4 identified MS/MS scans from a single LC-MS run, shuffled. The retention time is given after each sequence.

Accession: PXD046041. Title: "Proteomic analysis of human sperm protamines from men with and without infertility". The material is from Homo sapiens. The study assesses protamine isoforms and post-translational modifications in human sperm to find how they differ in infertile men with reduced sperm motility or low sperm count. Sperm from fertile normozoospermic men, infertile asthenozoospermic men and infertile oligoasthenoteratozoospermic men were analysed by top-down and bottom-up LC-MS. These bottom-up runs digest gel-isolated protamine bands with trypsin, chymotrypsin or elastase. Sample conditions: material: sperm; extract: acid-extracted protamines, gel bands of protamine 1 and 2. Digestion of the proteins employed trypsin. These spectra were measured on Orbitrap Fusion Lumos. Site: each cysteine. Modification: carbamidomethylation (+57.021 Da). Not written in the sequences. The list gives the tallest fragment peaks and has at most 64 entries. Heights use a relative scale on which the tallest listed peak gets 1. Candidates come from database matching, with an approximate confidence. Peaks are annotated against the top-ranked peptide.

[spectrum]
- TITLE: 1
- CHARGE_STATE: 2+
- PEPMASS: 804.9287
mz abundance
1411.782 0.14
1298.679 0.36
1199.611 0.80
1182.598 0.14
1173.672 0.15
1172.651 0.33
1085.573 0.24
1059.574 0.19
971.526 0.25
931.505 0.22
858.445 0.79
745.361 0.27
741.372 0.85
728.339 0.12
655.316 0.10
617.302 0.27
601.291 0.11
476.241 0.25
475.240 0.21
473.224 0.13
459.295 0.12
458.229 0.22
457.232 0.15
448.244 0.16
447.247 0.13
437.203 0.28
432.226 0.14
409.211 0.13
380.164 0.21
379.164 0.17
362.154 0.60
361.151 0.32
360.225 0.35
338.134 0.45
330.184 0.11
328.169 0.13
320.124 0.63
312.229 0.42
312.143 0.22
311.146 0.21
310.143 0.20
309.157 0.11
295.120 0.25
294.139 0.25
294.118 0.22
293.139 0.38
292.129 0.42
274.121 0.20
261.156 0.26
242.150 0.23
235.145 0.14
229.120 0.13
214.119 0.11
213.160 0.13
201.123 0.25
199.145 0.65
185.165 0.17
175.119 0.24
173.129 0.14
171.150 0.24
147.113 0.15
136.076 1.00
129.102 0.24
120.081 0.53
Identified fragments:
147.11  y1 +K
261.16  y2 +N
360.23  y3 +V
459.30  y4 +V
931.51  y8
1059.57  y9 +Q
1172.65  y10 +L
338.13  b3 +SSY
437.20  b4 +V
129.10  y1-H2O
320.12  b3-H2O
310.14  a3
409.21  a4
312.23  int. LVV
473.22  int. TEEL
136.08  imm(Y)
Candidates: {"SSYVLQTEELVVNK": 0.99}
Eluted at 21.4 min

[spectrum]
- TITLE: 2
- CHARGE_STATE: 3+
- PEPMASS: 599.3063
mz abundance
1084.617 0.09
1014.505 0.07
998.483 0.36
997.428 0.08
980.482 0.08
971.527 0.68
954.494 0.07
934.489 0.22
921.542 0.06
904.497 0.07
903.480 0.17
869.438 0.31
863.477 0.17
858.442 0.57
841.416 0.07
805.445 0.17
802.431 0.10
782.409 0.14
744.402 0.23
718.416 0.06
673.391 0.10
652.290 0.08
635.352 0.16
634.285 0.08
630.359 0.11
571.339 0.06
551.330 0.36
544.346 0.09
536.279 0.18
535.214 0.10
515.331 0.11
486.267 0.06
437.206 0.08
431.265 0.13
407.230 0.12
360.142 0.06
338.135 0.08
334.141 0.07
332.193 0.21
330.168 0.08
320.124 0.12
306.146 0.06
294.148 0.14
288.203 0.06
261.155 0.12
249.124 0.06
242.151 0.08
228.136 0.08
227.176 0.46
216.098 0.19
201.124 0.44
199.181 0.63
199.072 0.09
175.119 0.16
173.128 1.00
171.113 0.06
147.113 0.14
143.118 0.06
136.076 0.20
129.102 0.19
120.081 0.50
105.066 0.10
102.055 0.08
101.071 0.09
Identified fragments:
147.11  y1 +K
261.16  y2 +N
332.19  y3 +A
431.27  y4 +V
544.35  y5 +L
673.39  y6 +E
802.43  y7 +E
903.48  y8 +T
216.10  b2 +SQ
652.29  b6
129.10  y1-H2O
1014.51  y9-NH3
199.07  b2-NH3
535.21  b5-H2O
634.29  b6-H2O
101.07  imm(Q)
102.06  imm(E)
136.08  imm(Y)
Candidates: {"SQSSYVLQTEELVANK": 0.99}
Eluted at 21.3 min

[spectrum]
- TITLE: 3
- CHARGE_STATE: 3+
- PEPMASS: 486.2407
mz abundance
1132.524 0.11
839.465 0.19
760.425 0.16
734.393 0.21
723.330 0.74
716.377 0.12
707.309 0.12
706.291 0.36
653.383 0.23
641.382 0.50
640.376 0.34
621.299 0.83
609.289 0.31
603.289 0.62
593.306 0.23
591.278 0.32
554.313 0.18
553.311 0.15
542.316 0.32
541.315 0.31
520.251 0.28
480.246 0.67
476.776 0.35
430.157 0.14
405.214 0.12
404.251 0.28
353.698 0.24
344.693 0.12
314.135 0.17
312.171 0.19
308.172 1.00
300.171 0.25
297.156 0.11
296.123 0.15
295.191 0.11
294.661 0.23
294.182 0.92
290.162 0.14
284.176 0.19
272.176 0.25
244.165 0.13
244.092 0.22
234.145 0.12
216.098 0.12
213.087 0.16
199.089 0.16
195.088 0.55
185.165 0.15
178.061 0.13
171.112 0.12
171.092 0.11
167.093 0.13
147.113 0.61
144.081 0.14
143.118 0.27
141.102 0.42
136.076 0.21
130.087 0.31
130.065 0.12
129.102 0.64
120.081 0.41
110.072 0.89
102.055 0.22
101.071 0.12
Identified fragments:
147.11  y1 +K
294.18  y2 +F
480.25  y4 +GE
609.29  y5 +Q(+0.98)
723.33  y6 +N
171.11  b2 +LG
308.17  b3 +H
520.25  b5 +PD
621.30  b6 +T
129.10  y1-H2O
130.09  y1-NH3
405.21  y3-H2O
591.28  y5-H2O
1132.52  y10-NH3
290.16  b3-H2O
603.29  b6-H2O
716.38  b7-H2O
143.12  a2
593.31  a6
167.09  int. GH-CO
195.09  int. GH
213.09  int. PD
216.10  int. NQ(+0.98)-CO
244.09  int. NQ(+0.98)
296.12  int. PDT-H2O
314.14  int. PDT
430.16  int. NQ(+0.98)GE
102.06  imm(E)
110.07  imm(H)
120.08  imm(F)
Candidates: {"LGHPDTLNQ(+0.98)GEFK": 0.95}
Eluted at 16.2 min

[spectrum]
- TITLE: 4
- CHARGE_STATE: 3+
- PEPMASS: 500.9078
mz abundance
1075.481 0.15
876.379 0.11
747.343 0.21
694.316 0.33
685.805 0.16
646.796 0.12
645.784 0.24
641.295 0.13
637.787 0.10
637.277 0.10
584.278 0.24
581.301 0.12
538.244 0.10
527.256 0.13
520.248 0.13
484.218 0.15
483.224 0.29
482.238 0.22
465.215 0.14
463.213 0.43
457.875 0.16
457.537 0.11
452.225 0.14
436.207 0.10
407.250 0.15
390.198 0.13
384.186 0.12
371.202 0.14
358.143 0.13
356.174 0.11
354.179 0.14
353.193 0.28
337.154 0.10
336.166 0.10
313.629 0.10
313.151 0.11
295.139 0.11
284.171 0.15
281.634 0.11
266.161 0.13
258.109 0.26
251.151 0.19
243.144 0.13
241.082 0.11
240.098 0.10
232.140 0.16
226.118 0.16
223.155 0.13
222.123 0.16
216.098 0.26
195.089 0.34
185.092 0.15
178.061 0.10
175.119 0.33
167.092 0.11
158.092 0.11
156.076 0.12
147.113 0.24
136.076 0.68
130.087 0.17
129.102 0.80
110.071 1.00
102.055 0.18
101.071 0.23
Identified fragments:
390.20  y3 +KEN
527.26  y4 +H
584.28  y5 +G
747.34  y6 +Y
876.38  y7 +E
1075.48  y9 +AQ
538.24  y9(2+)
645.78  y11(2+) +SQ
694.32  y12(2+) +P
463.21  y12(3+)
637.28  y11-NH3(2+)
685.81  y12-NH3(2+)
295.14  int. PSQ-H2O
313.15  int. PSQ
384.19  int. PSQA
452.23  int. GHKE
101.07  imm(Q)
102.06  imm(E)
110.07  imm(H)
136.08  imm(Y)
Candidates: {"IPSQAQEYGHKEN": 0.99}
Eluted at 12.2 min